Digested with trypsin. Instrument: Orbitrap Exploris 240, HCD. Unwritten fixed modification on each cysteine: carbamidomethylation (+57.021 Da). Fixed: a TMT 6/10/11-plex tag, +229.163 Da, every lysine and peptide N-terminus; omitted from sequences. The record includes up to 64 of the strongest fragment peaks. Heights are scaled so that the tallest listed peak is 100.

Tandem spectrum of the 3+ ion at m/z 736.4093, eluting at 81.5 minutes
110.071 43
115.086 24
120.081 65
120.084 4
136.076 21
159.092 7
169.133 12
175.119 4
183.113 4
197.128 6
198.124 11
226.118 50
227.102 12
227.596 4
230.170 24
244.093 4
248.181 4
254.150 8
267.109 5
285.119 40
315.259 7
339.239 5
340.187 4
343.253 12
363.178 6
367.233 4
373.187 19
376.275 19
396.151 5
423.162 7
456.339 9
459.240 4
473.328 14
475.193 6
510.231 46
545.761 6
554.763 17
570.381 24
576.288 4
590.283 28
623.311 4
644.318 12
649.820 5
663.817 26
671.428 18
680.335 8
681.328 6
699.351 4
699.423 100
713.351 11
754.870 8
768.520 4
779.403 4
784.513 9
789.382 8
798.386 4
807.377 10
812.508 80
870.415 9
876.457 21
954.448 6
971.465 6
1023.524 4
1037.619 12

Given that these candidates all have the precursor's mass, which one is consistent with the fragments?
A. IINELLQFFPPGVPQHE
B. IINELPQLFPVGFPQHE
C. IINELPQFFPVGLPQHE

(C)
b and y ion matches: 8 for A, 10 for B and 13 for C.

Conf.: near certain, 99%
Annotation: y2 at 285.119; y4 at 510.231; y5 at 623.311; y6 at 680.335; y7 at 779.403; y8 at 876.457; y9 at 1023.524; b1 at 343.253; b2 at 456.339; b3 at 570.381; b4 at 699.423; b5 at 812.508; b7 at 1037.619; y2-18 at 267.109; y3-17 at 396.151; a1 at 315.259; a4 at 671.428; a5 at 784.513; internal-PV-28 at 169.133; internal-PV at 197.128; internal-PQ-28 at 198.124; internal-PQ at 226.118; internal-NE at 244.093; internal-PVG at 254.150; internal-ELP at 340.187; internal-PQH at 363.178; internal-PVGL at 367.233; internal-PQF at 373.187; imm H at 110.071; imm F at 120.081; tag ion at 230.170